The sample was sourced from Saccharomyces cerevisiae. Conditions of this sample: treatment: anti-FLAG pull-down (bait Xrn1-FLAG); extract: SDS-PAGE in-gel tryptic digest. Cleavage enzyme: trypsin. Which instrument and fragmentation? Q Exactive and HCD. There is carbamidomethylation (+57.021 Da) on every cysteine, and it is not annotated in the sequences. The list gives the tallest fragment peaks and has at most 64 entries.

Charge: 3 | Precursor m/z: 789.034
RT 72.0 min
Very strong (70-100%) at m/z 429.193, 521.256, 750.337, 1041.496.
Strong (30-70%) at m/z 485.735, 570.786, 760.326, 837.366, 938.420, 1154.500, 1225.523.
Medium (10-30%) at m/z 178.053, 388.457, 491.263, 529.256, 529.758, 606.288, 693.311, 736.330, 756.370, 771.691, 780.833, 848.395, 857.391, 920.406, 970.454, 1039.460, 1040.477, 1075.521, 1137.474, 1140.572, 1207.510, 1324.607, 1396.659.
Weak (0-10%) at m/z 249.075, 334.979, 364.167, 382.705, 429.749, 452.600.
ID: HPEPSPDPIAVADTTSGSDQSTR
Estimated confidence: confident
Modified residues: none | Chemical formula: C97H153N29O40 | Calculated mass: 2364.0830 Da | Share of listed intensity explained: 78% | Backbone bonds with an ion: 14 of 22 | Protein match: Copper transport protein CTR1 (CTR1, P49573) | Species: Saccharomyces cerevisiae | Order not fixed by the main ion series: H1-E3, P4-D7, Q20-R23
Peak identities:
b3+	364.167
b8++	429.193
b9++	485.735
y4+	491.263
b10++	521.256
b11++	570.786
y5+	606.288
y6+	693.311
y7+	750.337
b7+	760.326
y8+	837.366
b8+	857.391
y9-H2O+	920.406
y9+	938.420
b9+	970.454
y10+	1039.460
b10+	1041.496
y11-NH3+	1137.474
b11+	1140.572
y11+	1154.500
y12-H2O+	1207.510
y12+	1225.523
y13+	1324.607